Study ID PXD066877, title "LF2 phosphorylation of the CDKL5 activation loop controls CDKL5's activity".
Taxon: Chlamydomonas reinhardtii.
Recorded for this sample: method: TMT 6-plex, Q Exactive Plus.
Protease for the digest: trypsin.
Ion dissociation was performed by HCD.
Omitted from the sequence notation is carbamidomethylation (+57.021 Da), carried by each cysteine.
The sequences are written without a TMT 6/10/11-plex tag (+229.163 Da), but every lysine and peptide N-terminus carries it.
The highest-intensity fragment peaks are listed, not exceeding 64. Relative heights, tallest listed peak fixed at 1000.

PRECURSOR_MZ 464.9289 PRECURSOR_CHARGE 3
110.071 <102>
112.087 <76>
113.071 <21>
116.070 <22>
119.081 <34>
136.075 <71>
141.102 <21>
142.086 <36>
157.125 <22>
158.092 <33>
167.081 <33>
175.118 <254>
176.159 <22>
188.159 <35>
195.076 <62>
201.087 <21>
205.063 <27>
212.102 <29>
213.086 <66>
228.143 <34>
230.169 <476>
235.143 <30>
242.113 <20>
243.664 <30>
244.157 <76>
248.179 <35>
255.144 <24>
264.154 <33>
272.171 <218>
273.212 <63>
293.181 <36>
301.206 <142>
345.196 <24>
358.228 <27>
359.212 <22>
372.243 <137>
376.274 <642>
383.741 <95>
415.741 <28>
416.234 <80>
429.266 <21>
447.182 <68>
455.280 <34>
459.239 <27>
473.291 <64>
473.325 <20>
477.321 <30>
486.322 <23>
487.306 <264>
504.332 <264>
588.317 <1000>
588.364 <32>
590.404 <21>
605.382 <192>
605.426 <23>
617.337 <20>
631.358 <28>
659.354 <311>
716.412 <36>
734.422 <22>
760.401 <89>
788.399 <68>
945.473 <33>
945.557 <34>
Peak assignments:
  376.274 y1
  504.332 y2
  605.382 y3
  734.422 y4
  301.206 b1
  372.243 b2
  473.291 b3
  588.317 b4
  659.354 b5
  788.399 b6
  486.322 y2-H2O
  487.306 y2-NH3
  244.157 y2-NH3++
  716.412 y4-H2O
  455.280 b3-H2O
  273.212 a1
  631.358 a5
  760.401 a6
  201.087 int. AE
  230.169 whole tag
Putative peptide: AATDAETQK (prob. 0.99)
Mods: only the fixed ones
Chemical formula: C53[13C]8H103N13[15N]2O21
Theoretical neutral mass: 1391.7662 Da
Precursor error: -1.0 ppm
Explained intensity: 66%
Backbone bonds with an ion: 8 of 8
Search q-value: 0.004
Protein's organism: Chlamydomonas reinhardtii